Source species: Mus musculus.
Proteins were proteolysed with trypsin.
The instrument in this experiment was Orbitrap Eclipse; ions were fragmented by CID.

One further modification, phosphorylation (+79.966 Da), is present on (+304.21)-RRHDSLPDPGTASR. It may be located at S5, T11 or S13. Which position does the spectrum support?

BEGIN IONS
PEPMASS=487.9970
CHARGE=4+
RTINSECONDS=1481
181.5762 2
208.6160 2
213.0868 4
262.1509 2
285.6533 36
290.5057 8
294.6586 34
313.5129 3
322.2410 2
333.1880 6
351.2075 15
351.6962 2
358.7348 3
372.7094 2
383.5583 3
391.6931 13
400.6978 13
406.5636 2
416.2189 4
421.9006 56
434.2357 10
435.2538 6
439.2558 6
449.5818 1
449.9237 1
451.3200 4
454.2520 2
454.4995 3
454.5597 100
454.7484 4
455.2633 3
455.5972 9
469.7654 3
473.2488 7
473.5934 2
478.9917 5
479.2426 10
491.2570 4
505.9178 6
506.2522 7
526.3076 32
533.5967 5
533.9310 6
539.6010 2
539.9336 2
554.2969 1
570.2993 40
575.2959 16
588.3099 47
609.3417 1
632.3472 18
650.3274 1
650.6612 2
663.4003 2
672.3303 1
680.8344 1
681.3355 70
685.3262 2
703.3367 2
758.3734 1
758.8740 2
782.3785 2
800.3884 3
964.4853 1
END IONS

S5 accounts for b8+++ at 454.5597, y6 at 588.3099 and b8++ at 681.3355, which T11 cannot do. Compatible with b8+++ at 454.5597, y6 at 588.3099 and b8++ at 681.3355: S5. Not compatible: S13. Site = S5; peptide = (+304.21)-RRHDS(+79.97)LPDPGTASR.

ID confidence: almost certain
Peak identities: 208.6160 y4-H2O++, 213.0868 internal PD, 262.1509 y2, 285.6533 y6-H2O++, 290.5057 b4+++, 294.6586 y6++, 333.1880 y3, 391.6931 y8-H2O++, 400.6978 y8++, 416.2189 b7+++, 434.2357 y4, 435.2538 b4++, 454.5597 b8+++, 469.7654 b5-H3PO4++, 473.2488 y5-H2O, 491.2570 y5, 505.9178 b10+++, 506.2522 b10+++ 13C, 526.3076 b6-H3PO4++, 539.6010 b11+++, 539.9336 b11+++ 13C, 570.2993 y6-H2O, 575.2959 b6++, 588.3099 y6, 632.3472 b8-H3PO4++, 650.3274 prec+++, 650.6612 prec+++ 13C, 672.3303 b8-H2O++, 681.3355 b8++, 685.3262 y7-H2O, 703.3367 y7, 758.3734 b10++, 758.8740 b10++ 13C, 782.3785 y8-H2O, 800.3884 y8